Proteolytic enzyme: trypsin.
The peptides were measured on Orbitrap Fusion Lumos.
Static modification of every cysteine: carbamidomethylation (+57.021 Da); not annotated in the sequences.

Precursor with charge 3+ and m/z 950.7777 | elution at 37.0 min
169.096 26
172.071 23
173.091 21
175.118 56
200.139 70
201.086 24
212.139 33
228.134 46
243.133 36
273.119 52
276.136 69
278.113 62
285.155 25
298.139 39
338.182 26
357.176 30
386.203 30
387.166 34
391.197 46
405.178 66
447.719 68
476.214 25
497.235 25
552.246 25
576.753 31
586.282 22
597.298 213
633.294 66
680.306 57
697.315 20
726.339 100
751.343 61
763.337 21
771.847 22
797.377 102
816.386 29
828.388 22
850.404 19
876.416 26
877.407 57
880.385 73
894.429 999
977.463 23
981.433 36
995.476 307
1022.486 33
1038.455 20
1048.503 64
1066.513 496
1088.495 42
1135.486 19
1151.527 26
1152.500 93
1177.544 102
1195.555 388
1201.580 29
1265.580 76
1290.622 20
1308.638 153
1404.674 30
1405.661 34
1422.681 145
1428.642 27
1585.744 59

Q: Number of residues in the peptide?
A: Peptide length = 25 residues.

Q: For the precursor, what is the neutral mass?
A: 2849.311 Da, found by subtracting 1.00728 from the m/z and multiplying the difference by 3.

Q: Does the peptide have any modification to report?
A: Yes, report oxidation on M1.

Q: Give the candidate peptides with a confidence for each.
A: M[+15.9949]KEFQAETGNLYNLEATPAEGTTYR (confidence 0.99)

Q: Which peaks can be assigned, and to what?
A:
894.429 y8
1066.513 y10
1195.555 y11
995.476 y9
597.298 y5
1308.638 y12
1422.681 y13
1177.544 y11-H2O
797.377 y7
726.339 y6
1152.500 b10
1265.580 b11
880.385 b7
200.139 int(NL-CO)
276.136 b2
447.719 y8 2+
405.178 b3
633.294 b11 2+
1048.503 y10-H2O
278.113 int(YN)
751.343 b6
1585.744 y14
680.306 b5
877.407 y8-NH3
175.118 y1
273.119 int(TGN)
228.134 int(NL)
391.197 int(NLY)
1088.495 b10-CH4SO
298.139 int(PAE)
243.133 int(LE)
981.433 b8
387.166 b3-H2O
1405.661 y13-NH3
212.139 b2-CH4SO
576.753 b10 2+
1404.674 y13-H2O
357.176 int(NLE)
386.203 int(TGNL)
816.386 b7-CH4SO
1201.580 b11-CH4SO
1428.642 b12
876.416 y8-H2O
169.096 int(PA)
338.182 y2
476.214 int(EFQA)
285.155 int(GNL)
552.246 b4
201.086 int(AE)
977.463 y9-H2O
172.071 int(GN)
771.847 b13 2+
828.388 b14 2+
173.091 int(AT)
763.337 b13-NH3 2+
1038.455 b9
1290.622 y12-H2O